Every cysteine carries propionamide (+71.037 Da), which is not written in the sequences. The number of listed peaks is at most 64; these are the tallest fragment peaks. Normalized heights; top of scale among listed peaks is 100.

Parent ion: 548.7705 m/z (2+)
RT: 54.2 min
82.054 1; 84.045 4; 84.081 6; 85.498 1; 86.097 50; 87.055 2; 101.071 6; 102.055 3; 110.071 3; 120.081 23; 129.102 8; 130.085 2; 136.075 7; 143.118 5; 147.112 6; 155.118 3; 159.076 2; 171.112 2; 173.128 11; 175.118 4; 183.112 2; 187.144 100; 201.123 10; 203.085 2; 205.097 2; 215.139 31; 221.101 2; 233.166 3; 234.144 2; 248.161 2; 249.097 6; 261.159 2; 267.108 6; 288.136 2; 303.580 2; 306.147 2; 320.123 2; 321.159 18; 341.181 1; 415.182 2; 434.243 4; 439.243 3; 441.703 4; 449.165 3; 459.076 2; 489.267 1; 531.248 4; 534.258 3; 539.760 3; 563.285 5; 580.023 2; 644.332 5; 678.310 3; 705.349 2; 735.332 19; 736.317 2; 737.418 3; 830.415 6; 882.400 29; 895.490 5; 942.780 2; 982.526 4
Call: TLFGDELCK
Certainty: 99%
Chemical formula: C48H77N11O16S
Calculated mass: 1095.5270 Da
Precursor error: -0.5 ppm
Share of listed intensity explained: 73%
Backbone bonds with an ion: 7 of 8
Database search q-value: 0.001
Protein match: Albumin (ALB, P02769)
Location: 92-100
Organism: Bos taurus
Specificity: one end was not made by the enzyme
Ions assigned: y1 +K = 147.112, y2 +C = 321.159, y3 +L = 434.243, y4 +E = 563.285, y5 +D = 678.310, y6 +G = 735.332, y7 +F = 882.400, y7++ = 441.703, b2 +TL = 215.139, b5 +FGD = 534.258, y1-H2O = 129.102, y1-NH3 = 130.085, a2 = 187.144, parent-H2O++ = 539.760, int FG = 205.097, int LF-CO = 233.166, int LF = 261.159, int LC = 288.136, int FGD = 320.123, int GDEL = 415.182, int FGDE = 449.165, Imm-E-H2O = 84.045, Imm-K-NH3 = 84.081, Imm-L/I = 86.097, Imm-E = 102.055, Imm-F = 120.081

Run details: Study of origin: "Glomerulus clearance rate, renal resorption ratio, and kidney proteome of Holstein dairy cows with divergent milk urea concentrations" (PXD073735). Sampled organism(s): Bos taurus. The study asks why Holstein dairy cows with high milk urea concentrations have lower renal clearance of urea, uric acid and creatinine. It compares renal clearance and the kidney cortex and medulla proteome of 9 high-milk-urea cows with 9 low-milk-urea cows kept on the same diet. Proteolysis was carried out with trypsin. MS used: Q Exactive HF.